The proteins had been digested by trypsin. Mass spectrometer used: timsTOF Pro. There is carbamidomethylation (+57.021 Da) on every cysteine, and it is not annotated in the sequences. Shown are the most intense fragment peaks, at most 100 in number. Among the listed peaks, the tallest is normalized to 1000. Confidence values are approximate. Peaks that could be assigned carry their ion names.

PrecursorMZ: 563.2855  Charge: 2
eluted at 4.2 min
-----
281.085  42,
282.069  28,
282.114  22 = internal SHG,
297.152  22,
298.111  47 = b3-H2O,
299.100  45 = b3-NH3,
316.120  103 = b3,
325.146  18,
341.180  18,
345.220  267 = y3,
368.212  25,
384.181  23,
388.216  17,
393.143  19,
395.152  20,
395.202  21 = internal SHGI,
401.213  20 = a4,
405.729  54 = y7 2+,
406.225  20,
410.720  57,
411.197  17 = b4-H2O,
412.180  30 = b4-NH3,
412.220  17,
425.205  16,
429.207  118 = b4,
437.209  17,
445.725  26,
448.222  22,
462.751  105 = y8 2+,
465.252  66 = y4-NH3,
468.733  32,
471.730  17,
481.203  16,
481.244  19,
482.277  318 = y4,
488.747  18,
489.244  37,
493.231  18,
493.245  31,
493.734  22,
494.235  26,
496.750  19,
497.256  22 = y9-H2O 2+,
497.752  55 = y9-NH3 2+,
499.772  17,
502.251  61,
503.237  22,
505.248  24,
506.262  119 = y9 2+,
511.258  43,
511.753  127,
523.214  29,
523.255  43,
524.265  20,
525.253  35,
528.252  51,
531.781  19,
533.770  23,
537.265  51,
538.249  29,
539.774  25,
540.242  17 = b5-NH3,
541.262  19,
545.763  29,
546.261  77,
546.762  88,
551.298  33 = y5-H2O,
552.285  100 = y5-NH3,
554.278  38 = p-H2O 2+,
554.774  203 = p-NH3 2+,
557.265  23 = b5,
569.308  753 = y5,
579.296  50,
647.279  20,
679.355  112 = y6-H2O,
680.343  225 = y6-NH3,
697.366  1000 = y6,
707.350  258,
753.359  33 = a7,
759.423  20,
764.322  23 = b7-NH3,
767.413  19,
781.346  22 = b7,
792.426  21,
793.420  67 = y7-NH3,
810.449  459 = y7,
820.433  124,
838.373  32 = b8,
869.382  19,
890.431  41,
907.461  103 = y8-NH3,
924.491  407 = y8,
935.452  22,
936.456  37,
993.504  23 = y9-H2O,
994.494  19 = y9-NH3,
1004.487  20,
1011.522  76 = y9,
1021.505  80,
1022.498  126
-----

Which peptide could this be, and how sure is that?
NSNLQSHGIR
ID confidence: 99%

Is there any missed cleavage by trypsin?
Missed cleavages: none.

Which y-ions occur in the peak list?
y3, y4, y5, y6, y7, y8 and y9.

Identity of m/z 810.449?
The signal at m/z 810.449 is annotated y7: the last 7 residues (LQSHGIR), charge 1+.

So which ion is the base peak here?
That peak, m/z 697.366, is y6: the last 6 residues (QSHGIR), charge 1+.